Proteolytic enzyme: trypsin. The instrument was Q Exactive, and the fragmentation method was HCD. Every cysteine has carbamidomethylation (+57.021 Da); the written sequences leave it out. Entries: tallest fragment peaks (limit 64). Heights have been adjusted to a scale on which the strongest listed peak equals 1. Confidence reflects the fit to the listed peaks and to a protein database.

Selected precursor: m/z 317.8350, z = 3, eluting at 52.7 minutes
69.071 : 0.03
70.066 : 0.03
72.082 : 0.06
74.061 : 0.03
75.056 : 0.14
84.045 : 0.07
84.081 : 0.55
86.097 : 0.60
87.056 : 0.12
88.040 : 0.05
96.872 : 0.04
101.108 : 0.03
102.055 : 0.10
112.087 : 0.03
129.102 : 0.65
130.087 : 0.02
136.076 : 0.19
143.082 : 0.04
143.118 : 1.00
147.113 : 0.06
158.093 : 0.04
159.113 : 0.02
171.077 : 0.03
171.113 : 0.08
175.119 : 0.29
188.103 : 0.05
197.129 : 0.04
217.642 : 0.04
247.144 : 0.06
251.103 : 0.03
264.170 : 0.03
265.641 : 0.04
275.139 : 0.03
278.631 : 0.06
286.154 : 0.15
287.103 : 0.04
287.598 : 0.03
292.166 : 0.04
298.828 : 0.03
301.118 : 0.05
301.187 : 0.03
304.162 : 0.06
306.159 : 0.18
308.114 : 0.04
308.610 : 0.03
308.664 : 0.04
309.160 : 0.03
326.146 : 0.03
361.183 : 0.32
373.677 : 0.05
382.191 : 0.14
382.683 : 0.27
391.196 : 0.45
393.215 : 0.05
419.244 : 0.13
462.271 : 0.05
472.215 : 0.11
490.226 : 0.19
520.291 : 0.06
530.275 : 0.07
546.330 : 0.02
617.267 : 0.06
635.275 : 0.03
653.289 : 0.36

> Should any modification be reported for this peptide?
No, none.

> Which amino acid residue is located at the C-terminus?
Residue: arginine (R).

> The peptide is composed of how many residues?
8 residues in total.

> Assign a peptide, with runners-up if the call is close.
GIKYEGER
Reliability: 99%

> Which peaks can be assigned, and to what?
175.119 is y1, 304.162 is y2, 361.183 is y3, 490.226 is y4, 653.289 is y5, 391.196 is y6^2, 298.828 is y7^3, 171.113 is b2, 462.271 is b4, 158.093 is y1-NH3, 286.154 is y2-H2O, 472.215 is y4-H2O, 635.275 is y5-H2O, 382.191 is y6-H2O^2, 382.683 is y6-NH3^2, 143.118 is a2, 264.170 is int(KY-CO), 292.166 is int(KY), 84.045 is E-H2O immonium, 84.081 is K-NH3 immonium, 86.097 is L/I immonium, 101.108 is K immonium, 102.055 is E immonium, 112.087 is R-NH3 immonium, 136.076 is Y immonium